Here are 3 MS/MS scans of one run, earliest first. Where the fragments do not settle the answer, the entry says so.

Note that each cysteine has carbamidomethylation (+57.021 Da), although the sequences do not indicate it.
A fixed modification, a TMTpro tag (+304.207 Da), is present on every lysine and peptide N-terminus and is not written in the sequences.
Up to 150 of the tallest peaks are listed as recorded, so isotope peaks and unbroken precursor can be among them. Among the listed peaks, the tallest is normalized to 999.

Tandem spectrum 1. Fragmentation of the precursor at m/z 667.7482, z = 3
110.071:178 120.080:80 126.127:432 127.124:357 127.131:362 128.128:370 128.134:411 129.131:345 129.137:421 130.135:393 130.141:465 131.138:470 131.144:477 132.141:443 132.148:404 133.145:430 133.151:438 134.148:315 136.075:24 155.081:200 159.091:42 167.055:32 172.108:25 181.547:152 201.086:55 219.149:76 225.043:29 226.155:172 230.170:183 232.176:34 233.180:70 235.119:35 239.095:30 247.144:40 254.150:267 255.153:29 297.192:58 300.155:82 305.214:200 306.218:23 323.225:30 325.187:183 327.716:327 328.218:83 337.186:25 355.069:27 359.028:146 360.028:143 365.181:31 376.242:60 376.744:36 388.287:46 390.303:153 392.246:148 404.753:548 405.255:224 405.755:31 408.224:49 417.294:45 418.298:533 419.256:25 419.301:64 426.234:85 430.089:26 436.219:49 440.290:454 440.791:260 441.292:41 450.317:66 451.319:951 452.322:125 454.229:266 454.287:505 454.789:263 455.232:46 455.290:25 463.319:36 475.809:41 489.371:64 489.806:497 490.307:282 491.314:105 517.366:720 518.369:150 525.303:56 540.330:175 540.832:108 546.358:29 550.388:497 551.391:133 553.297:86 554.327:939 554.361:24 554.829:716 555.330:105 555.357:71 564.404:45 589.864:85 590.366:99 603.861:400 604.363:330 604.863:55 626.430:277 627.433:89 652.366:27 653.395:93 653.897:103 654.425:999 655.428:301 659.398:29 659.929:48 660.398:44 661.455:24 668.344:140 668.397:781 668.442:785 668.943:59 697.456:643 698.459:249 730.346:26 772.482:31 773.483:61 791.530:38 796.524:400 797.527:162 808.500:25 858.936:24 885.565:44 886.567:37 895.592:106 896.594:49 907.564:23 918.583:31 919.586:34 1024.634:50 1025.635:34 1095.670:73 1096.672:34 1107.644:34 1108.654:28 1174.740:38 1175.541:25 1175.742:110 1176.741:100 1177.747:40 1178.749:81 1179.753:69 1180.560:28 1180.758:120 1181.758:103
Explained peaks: none made
Peptide matches: no confident match
Part of the spectrum fits: LVHPGVAEVVFVK [z=3] - 451.32 -> y1 | 517.37 -> b2 | 550.39 -> y2 | 654.43 -> b3 | 697.46 -> y3 | 796.52 -> y4 | 808.50 -> b5 | 895.59 -> y5 | 907.56 -> b6 | 1024.63 -> y6 | 1095.67 -> y7 | 1107.64 -> b8

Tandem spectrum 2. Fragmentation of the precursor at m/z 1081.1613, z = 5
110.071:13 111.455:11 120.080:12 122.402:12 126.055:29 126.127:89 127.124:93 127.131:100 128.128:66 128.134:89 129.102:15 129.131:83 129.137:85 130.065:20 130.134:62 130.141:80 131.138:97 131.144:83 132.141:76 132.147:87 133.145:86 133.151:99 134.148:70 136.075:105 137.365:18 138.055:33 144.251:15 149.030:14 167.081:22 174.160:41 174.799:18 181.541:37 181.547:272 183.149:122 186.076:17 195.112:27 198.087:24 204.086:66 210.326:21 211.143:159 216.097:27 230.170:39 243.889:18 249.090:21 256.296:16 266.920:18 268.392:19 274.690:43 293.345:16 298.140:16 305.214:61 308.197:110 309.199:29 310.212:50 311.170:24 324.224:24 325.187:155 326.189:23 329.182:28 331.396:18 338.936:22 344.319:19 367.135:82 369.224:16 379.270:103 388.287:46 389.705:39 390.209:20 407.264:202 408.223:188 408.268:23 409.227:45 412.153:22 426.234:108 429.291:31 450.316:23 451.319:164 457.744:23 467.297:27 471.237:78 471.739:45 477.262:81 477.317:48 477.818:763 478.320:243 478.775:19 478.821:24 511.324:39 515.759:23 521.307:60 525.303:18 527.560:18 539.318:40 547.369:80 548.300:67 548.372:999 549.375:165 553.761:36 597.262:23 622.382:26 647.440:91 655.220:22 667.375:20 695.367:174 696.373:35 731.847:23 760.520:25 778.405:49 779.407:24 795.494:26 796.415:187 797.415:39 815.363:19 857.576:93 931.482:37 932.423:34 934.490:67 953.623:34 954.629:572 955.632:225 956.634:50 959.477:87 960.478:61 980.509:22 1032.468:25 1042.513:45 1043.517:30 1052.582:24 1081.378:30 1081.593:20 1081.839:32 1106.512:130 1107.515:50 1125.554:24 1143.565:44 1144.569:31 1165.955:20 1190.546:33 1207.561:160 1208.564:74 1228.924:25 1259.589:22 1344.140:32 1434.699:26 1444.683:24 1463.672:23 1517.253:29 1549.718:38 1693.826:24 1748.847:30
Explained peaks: none made
Peptide matches: unassigned

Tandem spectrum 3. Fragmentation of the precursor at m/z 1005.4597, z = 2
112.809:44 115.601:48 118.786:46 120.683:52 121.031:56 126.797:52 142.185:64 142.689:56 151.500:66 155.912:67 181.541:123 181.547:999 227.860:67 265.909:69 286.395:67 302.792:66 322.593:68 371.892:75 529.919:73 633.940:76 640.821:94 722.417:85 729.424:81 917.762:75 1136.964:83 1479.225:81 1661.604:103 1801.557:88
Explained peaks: none made
Peptide matches: no reliable match

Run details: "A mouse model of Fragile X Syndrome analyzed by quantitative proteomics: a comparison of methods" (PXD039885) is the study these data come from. The sample was prepared from Mus musculus. Experimental condition: material: cerebellum; tmt mix: wild type and Fmr1 knockout. Proteolytic enzyme: trypsin. Note that the data were acquired on Orbitrap Eclipse with HCD fragmentation.